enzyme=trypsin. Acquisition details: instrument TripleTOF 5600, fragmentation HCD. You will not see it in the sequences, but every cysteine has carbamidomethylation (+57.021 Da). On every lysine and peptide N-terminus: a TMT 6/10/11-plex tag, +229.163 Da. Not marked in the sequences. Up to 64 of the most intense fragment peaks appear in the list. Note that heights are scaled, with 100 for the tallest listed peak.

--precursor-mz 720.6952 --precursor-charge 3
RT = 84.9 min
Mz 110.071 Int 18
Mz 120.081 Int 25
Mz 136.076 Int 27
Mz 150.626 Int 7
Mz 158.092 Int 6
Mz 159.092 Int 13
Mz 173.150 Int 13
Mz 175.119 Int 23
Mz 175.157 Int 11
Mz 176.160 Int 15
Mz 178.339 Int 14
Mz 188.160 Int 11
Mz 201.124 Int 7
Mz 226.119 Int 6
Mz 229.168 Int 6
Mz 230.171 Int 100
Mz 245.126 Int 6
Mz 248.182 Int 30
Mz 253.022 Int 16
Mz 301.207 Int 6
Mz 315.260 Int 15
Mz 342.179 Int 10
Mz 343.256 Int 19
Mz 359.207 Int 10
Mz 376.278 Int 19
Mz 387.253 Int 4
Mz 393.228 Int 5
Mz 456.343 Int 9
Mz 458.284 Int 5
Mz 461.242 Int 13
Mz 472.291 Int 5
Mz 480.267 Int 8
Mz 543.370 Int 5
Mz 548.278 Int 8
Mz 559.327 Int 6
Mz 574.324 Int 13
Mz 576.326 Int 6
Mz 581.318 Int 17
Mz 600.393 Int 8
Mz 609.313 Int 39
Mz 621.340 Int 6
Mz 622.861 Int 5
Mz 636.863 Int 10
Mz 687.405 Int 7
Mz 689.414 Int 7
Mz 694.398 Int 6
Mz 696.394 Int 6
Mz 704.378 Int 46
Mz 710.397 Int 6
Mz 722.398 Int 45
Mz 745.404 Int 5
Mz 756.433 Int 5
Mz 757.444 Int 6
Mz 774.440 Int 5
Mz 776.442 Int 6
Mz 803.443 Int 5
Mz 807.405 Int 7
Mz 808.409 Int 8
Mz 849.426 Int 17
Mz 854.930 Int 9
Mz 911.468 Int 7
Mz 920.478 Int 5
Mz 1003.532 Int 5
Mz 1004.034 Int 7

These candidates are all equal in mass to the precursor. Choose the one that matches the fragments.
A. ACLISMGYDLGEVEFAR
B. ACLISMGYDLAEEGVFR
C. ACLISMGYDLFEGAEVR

Choose A, ACLISMGYDLGEVEFAR. Matching b and y ions: 10 for A, 8 for B and 8 for C.

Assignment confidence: 0.99
Assignments:
m/z 230.171: intact tag
m/z 136.076: immonium Y
m/z 120.081: immonium F
m/z 175.119: y1
m/z 574.324: b3
m/z 461.242: b2
m/z 807.405: y7
m/z 687.405: b4
m/z 158.092: y1-NH3
m/z 621.340: y5
m/z 301.207: b1
m/z 756.433: b5-H2O
m/z 774.440: b5
m/z 920.478: y8
m/z 393.228: y3